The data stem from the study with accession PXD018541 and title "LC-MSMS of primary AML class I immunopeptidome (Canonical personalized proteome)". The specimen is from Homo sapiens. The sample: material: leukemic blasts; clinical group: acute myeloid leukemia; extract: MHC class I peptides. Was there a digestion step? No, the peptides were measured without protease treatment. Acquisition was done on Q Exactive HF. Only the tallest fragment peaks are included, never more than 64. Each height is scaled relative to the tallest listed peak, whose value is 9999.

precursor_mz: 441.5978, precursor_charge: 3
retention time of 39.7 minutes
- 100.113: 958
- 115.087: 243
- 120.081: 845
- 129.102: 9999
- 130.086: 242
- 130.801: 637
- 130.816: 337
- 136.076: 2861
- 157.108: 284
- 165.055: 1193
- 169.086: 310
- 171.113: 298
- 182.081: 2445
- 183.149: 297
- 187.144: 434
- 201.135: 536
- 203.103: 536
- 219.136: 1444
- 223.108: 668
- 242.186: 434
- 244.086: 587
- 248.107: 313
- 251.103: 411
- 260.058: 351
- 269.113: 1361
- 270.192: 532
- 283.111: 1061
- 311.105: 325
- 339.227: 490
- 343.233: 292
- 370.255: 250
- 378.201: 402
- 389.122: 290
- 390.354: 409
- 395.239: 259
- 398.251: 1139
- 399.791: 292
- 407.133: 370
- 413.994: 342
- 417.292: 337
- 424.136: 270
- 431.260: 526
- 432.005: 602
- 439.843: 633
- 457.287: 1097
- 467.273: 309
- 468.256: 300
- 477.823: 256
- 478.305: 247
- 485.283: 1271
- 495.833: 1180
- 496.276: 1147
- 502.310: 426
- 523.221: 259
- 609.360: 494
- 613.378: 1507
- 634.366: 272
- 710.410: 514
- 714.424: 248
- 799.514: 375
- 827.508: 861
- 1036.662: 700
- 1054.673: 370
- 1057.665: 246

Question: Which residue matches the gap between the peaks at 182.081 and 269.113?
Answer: Observed difference: 87.032. Matching residue: serine (S). Residue mass: 87.032.

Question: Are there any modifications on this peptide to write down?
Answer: Negative.

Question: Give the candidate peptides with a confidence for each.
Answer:
* RLQSKTIKVSY, 99%

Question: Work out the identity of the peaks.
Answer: [(136.076, "immonium Y"), (182.081, "y1"), (251.103, "y2-H2O"), (269.113, "y2"), (270.192, "b2"), (343.233, "int(KTI)"), (370.255, "a3"), (398.251, "b3"), (457.287, "a4"), (467.273, "b4-H2O"), (468.256, "b4-NH3"), (478.305, "b8++"), (485.283, "b4"), (496.276, "y4"), (609.360, "y5"), (613.378, "b5"), (710.410, "y6"), (714.424, "b6"), (799.514, "a7"), (827.508, "b7"), (1036.662, "b9-H2O"), (1054.673, "b9")]

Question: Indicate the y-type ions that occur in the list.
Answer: y1, y2, y4, y5 and y6.

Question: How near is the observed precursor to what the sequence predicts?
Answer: Calc. m/z 441.5979, error -0.2 ppm.

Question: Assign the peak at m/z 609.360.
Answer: m/z 609.360 is identified as y5, representing the last 5 residues (IKVSY), charge 1+.